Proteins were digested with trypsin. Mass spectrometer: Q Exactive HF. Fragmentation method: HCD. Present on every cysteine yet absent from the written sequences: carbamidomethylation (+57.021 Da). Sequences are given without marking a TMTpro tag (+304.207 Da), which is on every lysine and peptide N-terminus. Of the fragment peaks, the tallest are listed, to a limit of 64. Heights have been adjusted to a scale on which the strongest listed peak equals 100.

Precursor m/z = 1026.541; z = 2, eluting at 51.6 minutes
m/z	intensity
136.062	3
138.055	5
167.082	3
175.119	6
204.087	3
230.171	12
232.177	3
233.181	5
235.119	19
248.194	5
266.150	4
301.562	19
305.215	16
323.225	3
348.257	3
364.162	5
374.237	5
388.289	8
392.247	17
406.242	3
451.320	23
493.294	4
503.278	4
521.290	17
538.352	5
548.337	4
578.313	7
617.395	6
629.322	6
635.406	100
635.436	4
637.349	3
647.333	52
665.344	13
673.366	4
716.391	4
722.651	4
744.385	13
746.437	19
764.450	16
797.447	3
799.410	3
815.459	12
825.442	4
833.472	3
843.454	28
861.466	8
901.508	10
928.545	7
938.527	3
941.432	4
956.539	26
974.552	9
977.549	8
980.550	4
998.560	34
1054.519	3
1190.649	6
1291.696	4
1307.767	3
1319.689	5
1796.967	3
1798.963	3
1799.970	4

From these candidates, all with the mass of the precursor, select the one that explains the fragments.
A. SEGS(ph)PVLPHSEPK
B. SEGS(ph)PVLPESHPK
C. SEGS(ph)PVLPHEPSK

SEGS(ph)PVLPHEPSK (C).

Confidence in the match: 0.99
Assigned peaks: 235.119 [internal PH], 305.215 [intact tag], 364.162 [internal PHE], 392.247 [b1], 451.320 [y1], 493.294 [a2], 503.278 [b2-H2O], 521.290 [b2], 538.352 [y2], 578.313 [b3], 617.395 [y3-H2O], 635.406 [y3], 647.333 [b4-H3PO4], 673.366 [internal PVLPHE], 744.385 [b5-H3PO4], 746.437 [y4-H2O], 764.450 [y4], 843.454 [b6-H3PO4], 901.508 [y5], 941.432 [b6], 956.539 [b7-H3PO4], 977.549 [prec-H3PO4++], 980.550 [y6-H2O], 998.560 [y6], 1054.519 [b7], 1190.649 [b9-H3PO4], 1307.767 [y9], 1319.689 [b10-H3PO4]